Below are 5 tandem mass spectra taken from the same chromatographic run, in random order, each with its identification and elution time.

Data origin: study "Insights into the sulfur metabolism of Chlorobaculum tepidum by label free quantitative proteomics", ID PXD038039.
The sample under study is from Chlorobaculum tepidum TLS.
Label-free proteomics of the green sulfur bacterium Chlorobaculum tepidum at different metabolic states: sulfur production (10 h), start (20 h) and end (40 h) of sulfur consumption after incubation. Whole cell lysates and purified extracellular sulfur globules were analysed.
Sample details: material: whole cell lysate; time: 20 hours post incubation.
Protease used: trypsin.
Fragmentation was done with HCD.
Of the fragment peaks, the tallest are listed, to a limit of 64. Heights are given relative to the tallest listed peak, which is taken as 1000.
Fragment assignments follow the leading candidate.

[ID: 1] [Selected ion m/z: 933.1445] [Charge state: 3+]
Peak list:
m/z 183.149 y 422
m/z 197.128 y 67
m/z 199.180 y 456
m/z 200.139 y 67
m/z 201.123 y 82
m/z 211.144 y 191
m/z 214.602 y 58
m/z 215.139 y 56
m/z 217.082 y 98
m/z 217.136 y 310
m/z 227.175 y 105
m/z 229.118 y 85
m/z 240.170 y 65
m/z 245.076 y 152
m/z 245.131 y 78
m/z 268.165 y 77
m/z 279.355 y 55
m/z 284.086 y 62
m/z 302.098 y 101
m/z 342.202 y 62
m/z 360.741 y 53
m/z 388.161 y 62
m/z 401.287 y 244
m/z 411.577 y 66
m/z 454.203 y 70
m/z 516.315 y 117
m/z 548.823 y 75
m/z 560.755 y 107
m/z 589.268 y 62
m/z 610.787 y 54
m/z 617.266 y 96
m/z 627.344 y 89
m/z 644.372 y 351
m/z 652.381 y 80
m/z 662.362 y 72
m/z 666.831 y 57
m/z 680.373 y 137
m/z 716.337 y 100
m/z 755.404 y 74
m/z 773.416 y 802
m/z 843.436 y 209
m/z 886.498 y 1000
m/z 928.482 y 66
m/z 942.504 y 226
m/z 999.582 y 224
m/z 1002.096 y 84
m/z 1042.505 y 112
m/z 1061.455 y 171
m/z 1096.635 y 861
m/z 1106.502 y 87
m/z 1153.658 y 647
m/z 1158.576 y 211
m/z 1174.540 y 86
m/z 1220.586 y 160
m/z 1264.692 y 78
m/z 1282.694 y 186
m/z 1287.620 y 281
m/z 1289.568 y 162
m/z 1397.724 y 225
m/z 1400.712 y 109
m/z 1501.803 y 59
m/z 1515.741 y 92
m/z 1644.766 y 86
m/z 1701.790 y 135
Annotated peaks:
  401.29 y3 +IIR
  516.32 y4 +D
  644.37 y5 +Q
  773.42 y6 +E
  886.50 y7 +I
  999.58 y8 +I
  1096.64 y9 +P
  548.82 y9++
  1153.66 y10 +G
  1282.69 y11 +E
  1397.72 y12 +D
  227.18 b2 +LI
  680.37 b7
  843.44 b8 +Y
  942.50 b9 +V
  1158.58 b11 +TD
  1287.62 b12 +E
  1400.71 b13 +L
  1515.74 b14 +D
  1644.77 b15 +E
  1701.79 b16 +G
  627.34 y5-NH3
  755.40 y6-H2O
  1264.69 y11-H2O
  662.36 b7-H2O
  199.18 a2
  652.38 a7
  183.15 int PI-CO
  201.12 int VT
  211.14 int PI
  217.08 int TD
  229.12 int LD
  245.08 int DE
  268.17 int GPI
  284.09 int DEG-H2O
  302.10 int DEG
  342.20 int DII
  388.16 int SHY
Peptide: LIGATSHYVTDELDEGPIIEQDIIR
Certainty: 99%
Runners-up: none found
Elution time: 156.8 minutes

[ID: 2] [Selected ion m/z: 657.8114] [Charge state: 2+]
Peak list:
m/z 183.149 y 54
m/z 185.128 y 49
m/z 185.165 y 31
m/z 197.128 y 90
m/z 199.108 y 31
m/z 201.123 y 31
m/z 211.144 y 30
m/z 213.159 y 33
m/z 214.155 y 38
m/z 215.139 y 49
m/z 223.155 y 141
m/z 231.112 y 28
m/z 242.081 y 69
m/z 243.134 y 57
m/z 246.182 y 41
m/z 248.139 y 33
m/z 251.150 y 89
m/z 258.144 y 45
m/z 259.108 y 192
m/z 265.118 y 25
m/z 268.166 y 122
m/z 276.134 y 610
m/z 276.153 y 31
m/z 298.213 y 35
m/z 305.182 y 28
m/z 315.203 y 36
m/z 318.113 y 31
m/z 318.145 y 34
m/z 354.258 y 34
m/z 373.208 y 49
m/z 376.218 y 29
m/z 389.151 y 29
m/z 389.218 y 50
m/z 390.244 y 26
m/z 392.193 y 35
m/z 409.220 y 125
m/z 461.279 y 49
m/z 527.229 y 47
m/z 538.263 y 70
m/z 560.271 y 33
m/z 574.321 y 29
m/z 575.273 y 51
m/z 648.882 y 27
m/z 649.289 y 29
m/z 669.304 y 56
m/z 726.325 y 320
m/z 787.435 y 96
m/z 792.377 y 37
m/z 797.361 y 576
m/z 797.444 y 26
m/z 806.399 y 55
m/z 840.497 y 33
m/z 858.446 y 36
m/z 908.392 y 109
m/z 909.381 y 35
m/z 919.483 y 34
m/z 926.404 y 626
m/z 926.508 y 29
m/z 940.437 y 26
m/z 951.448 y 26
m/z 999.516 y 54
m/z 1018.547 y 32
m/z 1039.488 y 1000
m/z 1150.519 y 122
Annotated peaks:
  409.22 y3 +YAR
  538.26 y4 +E
  669.30 y5 +M
  726.33 y6 +G
  797.36 y7 +A
  926.40 y8 +E
  1039.49 y9 +I
  276.13 b2 +FQ
  389.22 b3 +I
  392.19 y3-NH3
  908.39 y8-H2O
  909.38 y8-NH3
  1150.52 y10-NH3
  575.27 y10-H2O++
  259.11 b2-NH3
  248.14 a2
  215.14 int IE-CO
  243.13 int IE
  318.11 int GME
  389.15 int EAGM
Peptide: FQIEAGMEYAR
Certainty: 99%
Runners-up: none found
Elution time: 102.1 minutes

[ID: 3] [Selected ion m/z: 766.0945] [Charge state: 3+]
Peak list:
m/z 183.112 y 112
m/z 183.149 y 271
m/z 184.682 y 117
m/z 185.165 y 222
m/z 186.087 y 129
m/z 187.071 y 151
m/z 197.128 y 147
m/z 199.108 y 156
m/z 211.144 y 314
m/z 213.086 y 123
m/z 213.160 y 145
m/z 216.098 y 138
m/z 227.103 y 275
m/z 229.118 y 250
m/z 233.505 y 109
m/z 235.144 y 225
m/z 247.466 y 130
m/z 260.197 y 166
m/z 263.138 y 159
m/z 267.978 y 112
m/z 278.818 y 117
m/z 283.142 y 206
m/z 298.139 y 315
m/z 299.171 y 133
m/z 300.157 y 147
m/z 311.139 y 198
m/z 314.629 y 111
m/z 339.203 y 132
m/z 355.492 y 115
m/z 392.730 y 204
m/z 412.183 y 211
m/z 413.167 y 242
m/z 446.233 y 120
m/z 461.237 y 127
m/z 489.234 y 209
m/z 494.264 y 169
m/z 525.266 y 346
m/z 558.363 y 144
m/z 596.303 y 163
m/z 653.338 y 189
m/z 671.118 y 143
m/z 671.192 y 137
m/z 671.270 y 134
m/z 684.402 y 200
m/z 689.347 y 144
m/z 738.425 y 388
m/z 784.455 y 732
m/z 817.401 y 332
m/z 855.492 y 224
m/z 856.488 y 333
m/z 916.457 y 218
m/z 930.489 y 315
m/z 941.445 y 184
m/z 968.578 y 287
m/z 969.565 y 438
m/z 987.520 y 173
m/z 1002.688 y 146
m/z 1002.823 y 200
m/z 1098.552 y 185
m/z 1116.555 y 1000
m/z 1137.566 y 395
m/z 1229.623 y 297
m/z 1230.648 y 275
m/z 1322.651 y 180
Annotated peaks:
  260.20 y2 +IK
  558.36 y5 +ANI
  784.46 y7 +PE
  392.73 y7++
  855.49 y8 +A
  968.58 y9 +L
  211.14 b2 +IP
  489.23 b4 +DY
  689.35 b6 +LS
  817.40 b7 +Q
  930.49 b8 +L
  987.52 b9 +G
  1116.56 b10 +E
  1229.62 b11 +L
  1098.55 b10-H2O
  183.15 a2
  461.24 a4
  298.14 int APE
  299.17 int QLG
  300.16 int LGE
  412.18 int PEAN
  525.27 int PEANI
Peptide: IPDYLSQLGELVLAPEANIIK
Certainty: 99%
Runners-up: none found
Elution time: 190.5 minutes

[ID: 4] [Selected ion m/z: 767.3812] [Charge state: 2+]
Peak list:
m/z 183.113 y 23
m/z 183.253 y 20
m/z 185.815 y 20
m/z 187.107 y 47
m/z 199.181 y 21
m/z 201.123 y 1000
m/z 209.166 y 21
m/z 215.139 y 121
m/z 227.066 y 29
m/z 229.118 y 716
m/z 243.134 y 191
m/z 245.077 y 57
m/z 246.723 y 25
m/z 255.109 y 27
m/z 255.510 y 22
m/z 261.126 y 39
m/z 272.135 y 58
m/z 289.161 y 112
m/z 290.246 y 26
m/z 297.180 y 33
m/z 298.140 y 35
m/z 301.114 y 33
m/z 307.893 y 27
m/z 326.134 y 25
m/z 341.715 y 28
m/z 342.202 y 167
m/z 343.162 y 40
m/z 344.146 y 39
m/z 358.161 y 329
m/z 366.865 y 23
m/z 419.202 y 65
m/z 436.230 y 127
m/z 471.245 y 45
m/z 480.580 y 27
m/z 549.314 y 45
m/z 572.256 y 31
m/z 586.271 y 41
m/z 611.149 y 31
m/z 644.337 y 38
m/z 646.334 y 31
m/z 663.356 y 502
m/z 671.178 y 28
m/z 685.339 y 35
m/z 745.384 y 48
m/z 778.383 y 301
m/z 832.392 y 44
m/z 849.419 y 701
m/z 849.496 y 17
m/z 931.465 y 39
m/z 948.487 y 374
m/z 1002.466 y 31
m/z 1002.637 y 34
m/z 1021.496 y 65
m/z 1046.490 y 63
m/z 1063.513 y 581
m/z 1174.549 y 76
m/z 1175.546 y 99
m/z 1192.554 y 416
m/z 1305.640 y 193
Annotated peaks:
  289.16 y2 +NR
  436.23 y3 +F
  549.31 y4 +L
  663.36 y5 +N
  778.38 y6 +D
  849.42 y7 +A
  948.49 y8 +V
  1063.51 y9 +D
  1192.55 y10 +E
  1305.64 y11 +L
  229.12 b2 +DI
  342.20 b3 +L
  471.25 b4 +E
  586.27 b5 +D
  685.34 b6 +V
  272.14 y2-NH3
  419.20 y3-NH3
  646.33 y5-NH3
  832.39 y7-NH3
  931.47 y8-NH3
  1046.49 y9-NH3
  1174.55 y10-H2O
  201.12 a2
  215.14 int LE-CO
  227.07 int ED-H2O
  243.13 int LE
  245.08 int ED
  301.11 int ADN
  326.13 int EDV-H2O
  343.16 int DNL
  344.15 int EDV
  358.16 int LED
  1175.55 y10-H2O isotope
Peptide: DILEDVADNLFNR
Certainty: 99%
Runners-up: none found
Elution time: 177.4 minutes

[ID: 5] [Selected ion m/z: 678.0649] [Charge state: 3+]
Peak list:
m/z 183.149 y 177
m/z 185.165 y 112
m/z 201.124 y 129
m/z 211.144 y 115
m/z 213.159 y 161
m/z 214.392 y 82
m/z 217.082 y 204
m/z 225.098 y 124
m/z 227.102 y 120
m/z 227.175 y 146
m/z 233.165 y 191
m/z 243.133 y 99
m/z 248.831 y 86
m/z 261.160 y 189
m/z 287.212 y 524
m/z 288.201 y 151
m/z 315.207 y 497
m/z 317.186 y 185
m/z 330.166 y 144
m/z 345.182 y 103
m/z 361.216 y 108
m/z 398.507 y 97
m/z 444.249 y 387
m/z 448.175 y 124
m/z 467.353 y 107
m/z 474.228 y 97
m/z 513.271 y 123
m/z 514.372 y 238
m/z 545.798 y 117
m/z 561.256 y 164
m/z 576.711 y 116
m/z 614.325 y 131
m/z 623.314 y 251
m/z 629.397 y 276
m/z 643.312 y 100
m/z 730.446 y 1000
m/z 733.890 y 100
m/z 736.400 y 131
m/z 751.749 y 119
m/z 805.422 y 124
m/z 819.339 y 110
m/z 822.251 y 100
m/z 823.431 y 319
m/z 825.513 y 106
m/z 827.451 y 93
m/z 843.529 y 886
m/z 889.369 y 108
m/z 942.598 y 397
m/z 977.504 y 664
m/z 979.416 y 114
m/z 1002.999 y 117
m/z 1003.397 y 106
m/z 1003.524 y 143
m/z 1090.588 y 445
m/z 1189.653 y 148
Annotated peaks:
  288.20 y2 +LR
  514.37 y4 +LL
  629.40 y5 +D
  730.45 y6 +T
  843.53 y7 +L
  942.60 y8 +V
  623.31 b6
  736.40 b7 +L
  823.43 b8 +S
  977.50 b10 +PG
  1090.59 b11 +L
  545.80 b11++
  1189.65 b12 +V
  825.51 y7-H2O
  805.42 b8-H2O
  185.17 int LV-CO
  201.12 int LS
  213.16 int LV
  217.08 int TD
  227.18 int LL
  243.13 int EL
  330.17 int ELS
Peptide: SVGIHELSPGLVLTDLLLR
Certainty: 99%
Runners-up: none found
Elution time: 186.8 minutes